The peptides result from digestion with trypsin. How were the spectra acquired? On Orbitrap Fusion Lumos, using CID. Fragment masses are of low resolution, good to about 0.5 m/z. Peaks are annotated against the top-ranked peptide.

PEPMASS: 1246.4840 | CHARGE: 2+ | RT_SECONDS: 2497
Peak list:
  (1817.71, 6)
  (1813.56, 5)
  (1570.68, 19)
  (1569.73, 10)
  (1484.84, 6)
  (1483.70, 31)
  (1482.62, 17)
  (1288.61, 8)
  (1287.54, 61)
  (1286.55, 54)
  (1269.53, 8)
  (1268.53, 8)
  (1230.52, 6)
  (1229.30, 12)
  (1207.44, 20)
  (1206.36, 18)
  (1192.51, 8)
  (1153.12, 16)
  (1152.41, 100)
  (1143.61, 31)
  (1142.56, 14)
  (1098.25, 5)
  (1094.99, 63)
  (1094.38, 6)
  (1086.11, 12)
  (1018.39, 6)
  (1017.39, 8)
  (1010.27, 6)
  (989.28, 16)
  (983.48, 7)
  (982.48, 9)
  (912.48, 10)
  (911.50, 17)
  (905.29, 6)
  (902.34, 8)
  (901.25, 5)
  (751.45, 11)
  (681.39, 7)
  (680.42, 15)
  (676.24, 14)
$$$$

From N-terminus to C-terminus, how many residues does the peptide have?
A total of 20 residues.

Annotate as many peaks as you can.
y4 = 680.42 | y5 = 751.45 | y6 = 911.50 | y7 = 982.48 | y8 = 1142.56 | y10 = 1286.55 | y12 = 1482.62 | y13 = 1569.73 | y16++ = 989.28 | y18++ = 1094.38 | y19++ = 1152.41 | b5 = 676.24 | b8 = 1010.27 | b10 = 1206.36 | y10-H2O = 1268.53 | y10-NH3 = 1269.53 | b7-H2O = 905.29 | y4 isotope = 681.39 | y6 isotope = 912.48 | y7 isotope = 983.48

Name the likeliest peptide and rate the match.
[+42.0106]-M[+15.9949]DPNC[+57.0215]SC[+57.0215]SPVGSC[+57.0215]AC[+57.0215]AGSC[+57.0215]K[+229.1629]
Estimated confidence: very high